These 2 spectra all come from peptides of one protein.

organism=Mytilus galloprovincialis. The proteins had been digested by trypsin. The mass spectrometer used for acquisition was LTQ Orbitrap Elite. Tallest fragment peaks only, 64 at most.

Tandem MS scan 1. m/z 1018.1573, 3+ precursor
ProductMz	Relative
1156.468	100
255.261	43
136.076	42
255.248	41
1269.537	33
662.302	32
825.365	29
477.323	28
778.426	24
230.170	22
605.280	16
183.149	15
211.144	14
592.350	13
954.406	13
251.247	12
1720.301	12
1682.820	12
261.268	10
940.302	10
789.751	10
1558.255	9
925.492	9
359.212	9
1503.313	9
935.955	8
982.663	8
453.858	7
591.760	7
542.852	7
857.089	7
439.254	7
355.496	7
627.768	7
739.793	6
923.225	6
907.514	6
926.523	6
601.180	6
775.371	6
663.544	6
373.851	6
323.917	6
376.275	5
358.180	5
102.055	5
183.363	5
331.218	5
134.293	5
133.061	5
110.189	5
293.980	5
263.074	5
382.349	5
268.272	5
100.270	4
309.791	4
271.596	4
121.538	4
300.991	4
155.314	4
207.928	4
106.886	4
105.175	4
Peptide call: (+229.16)-EMN(+0.98)GYESDLYEPLLDQFWDTK(+229.16) 0.98
Fragment matches: [(376.28, "y1"), (477.32, "y2"), (592.35, "y3"), (778.43, "y4"), (925.49, "y5"), (359.21, "b1"), (605.28, "b3"), (662.30, "b4"), (825.37, "b5"), (954.41, "b6"), (1156.47, "b8"), (1269.54, "b9"), (331.22, "a1"), (183.15, "int. PL-28"), (211.14, "int. PL"), (439.25, "int. PLLD"), (102.06, "Imm-E"), (136.08, "Imm-Y"), (230.17, "whole tag")]

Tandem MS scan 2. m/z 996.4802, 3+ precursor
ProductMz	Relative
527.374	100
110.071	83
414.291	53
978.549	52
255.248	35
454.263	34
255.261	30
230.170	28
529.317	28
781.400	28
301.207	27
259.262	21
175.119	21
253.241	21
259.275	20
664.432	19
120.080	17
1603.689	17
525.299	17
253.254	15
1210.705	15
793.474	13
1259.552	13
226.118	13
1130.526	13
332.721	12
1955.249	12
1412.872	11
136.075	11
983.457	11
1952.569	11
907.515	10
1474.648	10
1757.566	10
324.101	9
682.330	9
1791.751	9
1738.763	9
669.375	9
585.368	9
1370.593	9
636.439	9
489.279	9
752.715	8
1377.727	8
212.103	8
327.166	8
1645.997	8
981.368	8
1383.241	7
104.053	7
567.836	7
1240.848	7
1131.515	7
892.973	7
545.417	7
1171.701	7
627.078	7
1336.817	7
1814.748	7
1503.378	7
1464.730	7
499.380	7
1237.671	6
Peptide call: (+229.16)-AILHENAAFGMESQEFSDVAC(+57.02)YLR 0.99
Fragment matches: [(175.12, "y1"), (682.33, "y5"), (781.40, "y6"), (983.46, "y8"), (1130.53, "y9"), (1259.55, "y10"), (1474.65, "y12"), (1603.69, "y13"), (1791.75, "y15"), (301.21, "b1"), (414.29, "b2"), (527.37, "b3"), (664.43, "b4"), (332.72, "b4^2+"), (793.47, "b5"), (907.52, "b6"), (454.26, "b6^2+"), (978.55, "b7"), (525.30, "b8^2+"), (1370.59, "y11-17"), (499.38, "a3"), (636.44, "a4"), (324.10, "int. C(+57.02)Y"), (104.05, "Imm-M"), (110.07, "Imm-H"), (120.08, "Imm-F"), (136.08, "Imm-Y"), (230.17, "whole tag")]

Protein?
Uncharacterized protein (MGAL_10B083541, A0A8B6H0J3).

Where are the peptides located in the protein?
EMNGYESDLYEPLLDQFWDTK (99-119), AILHENAAFGMESQEFSDVACYLR (218-241).

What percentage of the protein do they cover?
45 of 1259 residues (4%).